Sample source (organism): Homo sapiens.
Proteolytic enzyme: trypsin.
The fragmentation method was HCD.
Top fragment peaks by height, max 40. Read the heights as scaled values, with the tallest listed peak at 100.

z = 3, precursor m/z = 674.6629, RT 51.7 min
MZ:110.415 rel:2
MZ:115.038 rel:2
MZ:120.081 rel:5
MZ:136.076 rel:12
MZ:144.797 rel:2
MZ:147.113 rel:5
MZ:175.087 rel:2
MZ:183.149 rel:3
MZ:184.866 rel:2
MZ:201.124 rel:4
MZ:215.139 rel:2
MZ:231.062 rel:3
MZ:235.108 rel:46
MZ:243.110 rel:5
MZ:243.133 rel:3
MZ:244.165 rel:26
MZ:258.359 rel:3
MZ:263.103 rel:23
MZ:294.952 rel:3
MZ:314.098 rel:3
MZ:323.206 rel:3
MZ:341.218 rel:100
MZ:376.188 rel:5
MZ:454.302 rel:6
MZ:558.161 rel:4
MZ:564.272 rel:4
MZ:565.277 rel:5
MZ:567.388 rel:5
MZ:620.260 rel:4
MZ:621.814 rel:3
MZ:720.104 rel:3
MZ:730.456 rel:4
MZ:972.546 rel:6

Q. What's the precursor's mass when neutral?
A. 2020.967 Da, found by subtracting 1.00728 from the m/z and multiplying the difference by 3.

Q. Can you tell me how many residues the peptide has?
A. Its length is 17 residues.

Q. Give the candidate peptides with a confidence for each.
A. DFLEDDTDVNQYLLPPK (confidence 0.99)

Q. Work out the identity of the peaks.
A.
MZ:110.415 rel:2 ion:n/a
MZ:115.038 rel:2 ion:n/a
MZ:120.081 rel:5 ion:imm F
MZ:136.076 rel:12 ion:imm Y
MZ:144.797 rel:2 ion:n/a
MZ:147.113 rel:5 ion:y1
MZ:175.087 rel:2 ion:n/a
MZ:183.149 rel:3 ion:n/a
MZ:184.866 rel:2 ion:n/a
MZ:201.124 rel:4 ion:n/a
MZ:215.139 rel:2 ion:int(LE-CO)
MZ:231.062 rel:3 ion:int(DD)
MZ:235.108 rel:46 ion:a2
MZ:243.110 rel:5 ion:int(NQ)
MZ:243.133 rel:3 ion:int(LE)
MZ:244.165 rel:26 ion:y2
MZ:258.359 rel:3 ion:n/a
MZ:263.103 rel:23 ion:b2
MZ:294.952 rel:3 ion:n/a
MZ:314.098 rel:3 ion:n/a
MZ:323.206 rel:3 ion:y3-H2O
MZ:341.218 rel:100 ion:y3
MZ:376.188 rel:5 ion:b3
MZ:454.302 rel:6 ion:y4
MZ:558.161 rel:4 ion:n/a
MZ:564.272 rel:4 ion:n/a
MZ:565.277 rel:5 ion:n/a
MZ:567.388 rel:5 ion:y5
MZ:620.260 rel:4 ion:b5
MZ:621.814 rel:3 ion:n/a
MZ:720.104 rel:3 ion:n/a
MZ:730.456 rel:4 ion:y6
MZ:972.546 rel:6 ion:y8

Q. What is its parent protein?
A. tRNA (cytosine(38)-C(5))-methyltransferase (TRDMT1, O14717), residues 255 to 271.

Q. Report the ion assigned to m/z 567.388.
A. The signal at m/z 567.388 is annotated y5: the last 5 residues (LLPPK), charge 1+.

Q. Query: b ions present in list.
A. b2, b3 and b5.